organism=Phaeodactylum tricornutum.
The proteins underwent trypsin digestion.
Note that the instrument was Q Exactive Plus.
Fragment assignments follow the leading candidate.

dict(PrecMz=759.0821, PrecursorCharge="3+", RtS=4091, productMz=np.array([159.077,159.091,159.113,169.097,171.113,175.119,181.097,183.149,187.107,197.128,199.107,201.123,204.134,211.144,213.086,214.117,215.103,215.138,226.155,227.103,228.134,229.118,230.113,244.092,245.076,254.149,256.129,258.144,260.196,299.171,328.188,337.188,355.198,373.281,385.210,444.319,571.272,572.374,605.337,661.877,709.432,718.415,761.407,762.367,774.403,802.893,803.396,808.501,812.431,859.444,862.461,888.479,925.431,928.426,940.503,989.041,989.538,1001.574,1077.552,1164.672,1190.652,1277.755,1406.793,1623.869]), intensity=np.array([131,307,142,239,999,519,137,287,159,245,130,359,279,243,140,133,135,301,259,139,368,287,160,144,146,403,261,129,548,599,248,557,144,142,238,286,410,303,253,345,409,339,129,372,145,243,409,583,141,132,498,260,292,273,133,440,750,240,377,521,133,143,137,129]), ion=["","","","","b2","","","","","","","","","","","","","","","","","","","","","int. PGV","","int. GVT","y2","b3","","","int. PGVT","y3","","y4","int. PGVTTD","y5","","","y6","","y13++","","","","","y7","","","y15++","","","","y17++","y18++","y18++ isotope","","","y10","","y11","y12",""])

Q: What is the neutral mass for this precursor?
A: 2274.224 Da, from (m/z − 1.00728) × 3.

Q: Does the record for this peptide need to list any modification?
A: Nope.

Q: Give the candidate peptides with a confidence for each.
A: AVQPGVTTDEIDQIVHQAILK (0.99)

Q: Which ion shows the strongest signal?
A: At m/z 171.113: b2, corresponding to the first 2 residues (AV), charge 1+.

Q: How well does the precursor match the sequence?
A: That is an error of +1.1 ppm, since the calculated m/z is 759.0813.

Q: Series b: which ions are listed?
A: b2 and b3.

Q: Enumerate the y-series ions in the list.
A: y2, y3, y4, y5, y6, y7, y10, y11, y12, y13, y15, y17 and y18.